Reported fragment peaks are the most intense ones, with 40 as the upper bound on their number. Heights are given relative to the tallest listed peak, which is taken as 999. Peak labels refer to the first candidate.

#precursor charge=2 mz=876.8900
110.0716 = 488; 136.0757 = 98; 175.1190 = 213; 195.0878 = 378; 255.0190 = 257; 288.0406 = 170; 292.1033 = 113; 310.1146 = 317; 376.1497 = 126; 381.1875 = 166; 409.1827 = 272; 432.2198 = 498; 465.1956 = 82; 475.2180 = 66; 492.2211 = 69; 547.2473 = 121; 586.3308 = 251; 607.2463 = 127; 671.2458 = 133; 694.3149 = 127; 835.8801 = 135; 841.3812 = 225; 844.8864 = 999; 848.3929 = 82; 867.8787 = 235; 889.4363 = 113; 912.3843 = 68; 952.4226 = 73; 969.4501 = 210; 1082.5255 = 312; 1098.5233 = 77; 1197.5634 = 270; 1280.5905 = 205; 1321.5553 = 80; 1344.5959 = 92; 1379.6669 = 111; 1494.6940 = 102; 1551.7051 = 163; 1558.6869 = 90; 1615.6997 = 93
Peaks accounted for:
175.12 y1
432.22 y3
547.25 y4
694.31 y5
841.38 y6
969.45 y7
1082.53 y8
1197.56 y9
1344.60 y10
1558.69 y12
1615.70 y13
195.09 b2
310.11 b3
409.18 b4
671.25 b6
912.38 b8
1321.56 b11
952.42 y7-NH3
1280.59 y10-CH4SO
1379.67 y11-CH4SO
1494.69 y12-CH4SO
1551.71 y13-CH4SO
292.10 b3-H2O
492.22 b5-CH4SO
607.25 b6-CH4SO
848.39 b8-CH4SO
381.19 a4
844.89 precursor-CH4SO 2+
867.88 precursor-H2O 2+
110.07 imm(H)
Peptide candidates:
1. HGDVM(+15.99)DLQFFDQER (99%)
Modifications: oxidation on M5
Calculated mass: 1751.7573 Da
Precursor error: +4.6 ppm
Share of listed intensity explained: 82%
Bonds covered: 12 of 13
From protein: Nucleoporin Nup43 (NUP43, Q8NFH3)
Position in protein: 74-87
Taxon: Homo sapiens
Neutral mass: 1751.765 Da
Order not fixed by the main ion series: Q12-E13

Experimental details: The sample derives from Homo sapiens. Tandem mass spectra were obtained by HCD.